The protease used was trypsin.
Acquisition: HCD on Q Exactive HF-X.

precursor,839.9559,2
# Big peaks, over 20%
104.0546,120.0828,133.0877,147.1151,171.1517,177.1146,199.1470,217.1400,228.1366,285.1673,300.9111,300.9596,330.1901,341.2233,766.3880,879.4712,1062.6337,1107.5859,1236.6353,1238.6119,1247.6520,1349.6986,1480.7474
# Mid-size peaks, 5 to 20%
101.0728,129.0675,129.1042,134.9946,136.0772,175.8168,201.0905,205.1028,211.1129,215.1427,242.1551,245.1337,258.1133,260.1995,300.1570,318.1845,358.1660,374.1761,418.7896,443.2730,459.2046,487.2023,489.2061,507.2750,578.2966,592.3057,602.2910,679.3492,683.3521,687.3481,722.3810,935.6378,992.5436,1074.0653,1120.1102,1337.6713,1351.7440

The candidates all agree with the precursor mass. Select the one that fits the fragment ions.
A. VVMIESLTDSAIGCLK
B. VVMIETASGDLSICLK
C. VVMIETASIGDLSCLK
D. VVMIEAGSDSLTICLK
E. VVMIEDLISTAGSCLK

E = VVMIEDLISTAGSCLK. b and y ions with a match: 9 for A, 9 for B, 9 for C, 9 for D and 15 for E.

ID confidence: 99%
Annotation: 147.1151 = y1 | 260.1995 = y2 | 507.2750 = y5 | 578.2966 = y6 | 679.3492 = y7 | 766.3880 = y8 | 879.4712 = y9 | 992.5436 = y10 | 1107.5859 = y11 | 1236.6353 = y12 | 1349.6986 = y13 | 1480.7474 = y14 | 199.1470 = b2 | 330.1901 = b3 | 443.2730 = b4 | 687.3481 = b6 | 129.1042 = y1-H2O | 171.1517 = a2 | 101.0728 = internal AG-CO | 129.0675 = internal AG | 217.1400 = internal MI-CO | 245.1337 = internal MI | 358.1660 = internal IED | 374.1761 = internal MIE | 489.2061 = internal MIED | 104.0546 = imm M